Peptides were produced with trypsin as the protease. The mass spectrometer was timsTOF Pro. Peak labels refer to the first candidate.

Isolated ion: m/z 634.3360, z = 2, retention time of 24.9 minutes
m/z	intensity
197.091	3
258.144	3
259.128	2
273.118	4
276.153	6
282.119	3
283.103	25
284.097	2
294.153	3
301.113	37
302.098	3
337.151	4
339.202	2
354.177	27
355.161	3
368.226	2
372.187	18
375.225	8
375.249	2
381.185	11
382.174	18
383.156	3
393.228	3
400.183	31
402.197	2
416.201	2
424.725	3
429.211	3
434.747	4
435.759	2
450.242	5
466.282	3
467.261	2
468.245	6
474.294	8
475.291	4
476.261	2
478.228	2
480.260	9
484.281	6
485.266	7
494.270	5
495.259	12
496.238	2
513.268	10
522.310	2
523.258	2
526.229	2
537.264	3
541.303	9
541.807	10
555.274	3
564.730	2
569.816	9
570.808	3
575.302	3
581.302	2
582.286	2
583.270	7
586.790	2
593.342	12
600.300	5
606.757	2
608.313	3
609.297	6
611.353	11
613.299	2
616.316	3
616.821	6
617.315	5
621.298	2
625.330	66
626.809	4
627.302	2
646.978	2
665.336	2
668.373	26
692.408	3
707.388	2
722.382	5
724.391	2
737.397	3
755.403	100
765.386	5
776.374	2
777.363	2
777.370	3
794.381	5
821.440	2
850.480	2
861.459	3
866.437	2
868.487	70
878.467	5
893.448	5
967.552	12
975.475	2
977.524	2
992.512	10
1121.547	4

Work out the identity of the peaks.
| m/z | ion |
|---|---|
| 276.153 | y2 |
| 375.225 | y3 |
| 474.294 | y4 |
| 611.353 | y5 |
| 668.373 | y6 |
| 755.403 | y7 |
| 868.487 | y8 |
| 434.747 | y8^2 |
| 967.552 | y9 |
| 484.281 | y9^2 |
| 541.303 | y10^2 |
| 569.816 | y11^2 |
| 301.113 | b3 |
| 400.183 | b4 |
| 513.268 | b5 |
| 600.300 | b6 |
| 794.381 | b8 |
| 893.448 | b9 |
| 992.512 | b10 |
| 1121.547 | b11 |
| 258.144 | y2-H2O |
| 259.128 | y2-NH3 |
| 593.342 | y5-H2O |
| 737.397 | y7-H2O |
| 850.480 | y8-H2O |
| 283.103 | b3-H2O |
| 382.174 | b4-H2O |
| 383.156 | b4-NH3 |
| 495.259 | b5-H2O |
| 496.238 | b5-NH3 |
| 582.286 | b6-H2O |
| 583.270 | b6-NH3 |
| 776.374 | b8-H2O |
| 777.363 | b8-NH3 |
| 975.475 | b10-NH3 |
| 273.118 | a3 |
| 372.187 | a4 |
| 625.330 | precursor-H2O^2 |
| 282.119 | internal SGH |
| 294.153 | internal GHV |
| 381.185 | internal SGHV |
| 541.807 | y10^2 isotope |

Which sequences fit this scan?
EGNVISGHVVEK
Match probability: 99%

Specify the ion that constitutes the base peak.
The identity of the m/z 755.403 peak is y7: the last 7 residues (SGHVVEK), charge 1+.

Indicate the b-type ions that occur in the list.
b3, b4, b5, b6, b8, b9, b10 and b11.